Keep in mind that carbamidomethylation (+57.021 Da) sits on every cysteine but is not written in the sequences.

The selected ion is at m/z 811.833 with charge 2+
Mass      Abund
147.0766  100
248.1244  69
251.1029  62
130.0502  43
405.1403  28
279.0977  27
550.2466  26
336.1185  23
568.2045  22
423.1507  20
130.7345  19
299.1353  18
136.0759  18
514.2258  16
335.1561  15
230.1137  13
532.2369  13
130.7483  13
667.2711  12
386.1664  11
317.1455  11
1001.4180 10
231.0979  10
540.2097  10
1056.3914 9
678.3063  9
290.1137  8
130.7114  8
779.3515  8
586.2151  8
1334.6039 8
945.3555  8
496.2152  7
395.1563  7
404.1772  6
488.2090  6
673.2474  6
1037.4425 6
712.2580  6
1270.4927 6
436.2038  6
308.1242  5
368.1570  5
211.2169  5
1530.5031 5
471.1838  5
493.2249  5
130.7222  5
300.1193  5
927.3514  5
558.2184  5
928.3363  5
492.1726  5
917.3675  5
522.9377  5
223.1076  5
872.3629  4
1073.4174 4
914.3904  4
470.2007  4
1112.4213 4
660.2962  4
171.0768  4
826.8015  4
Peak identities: y1 +Q 147.0766; y2 +T 248.1244; y3 +S 335.1561; y4 +T 436.2038; y5 +G 493.2249; y6 +G 550.2466; y7 +Q 678.3063; y8 +T 779.3515; y11 +SGN 1037.4425; b2 +DY 279.0977; b3 +G 336.1185; b4 +S 423.1507; b5 +Y 586.2151; b6 +S 673.2474; b9 +GNT 945.3555; b10 +Q 1073.4174; y1-NH3 130.0502; y2-H2O 230.1137; y2-NH3 231.0979; y3-H2O 317.1455; y6-H2O 532.2369; y7-H2O 660.2962; b4-H2O 405.1403; b5-H2O 568.2045; b7-H2O 712.2580; b9-H2O 927.3514; b9-NH3 928.3363; b10-NH3 1056.3914; b11-H2O 1112.4213; b13-H2O 1270.4927; a2 251.1029; a3 308.1242; a4 395.1563; a5 558.2184; a9 917.3675; int YGSY 471.1838; imm. Y 136.0759
Likeliest peptide: DYGSYSGNTQGGTSTQ, probability 0.99
Elemental formula: C65H95N19O30 | Calculated monoisotopic mass: 1621.6492 Da | Matched intensity: 75% | Protein: Heterogeneous nuclear ribonucleoprotein U-like protein 1 (HNRNPUL1, Q9BUJ2) | Organism: Homo sapiens | Neutral mass: 1621.651 Da | Order taken from the database: D1-Y2, G7-N8

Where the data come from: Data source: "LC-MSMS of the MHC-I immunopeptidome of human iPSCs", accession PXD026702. The specimen is from Homo sapiens. Enzyme: none (no digestion step). The spectra were recorded on Q Exactive HF.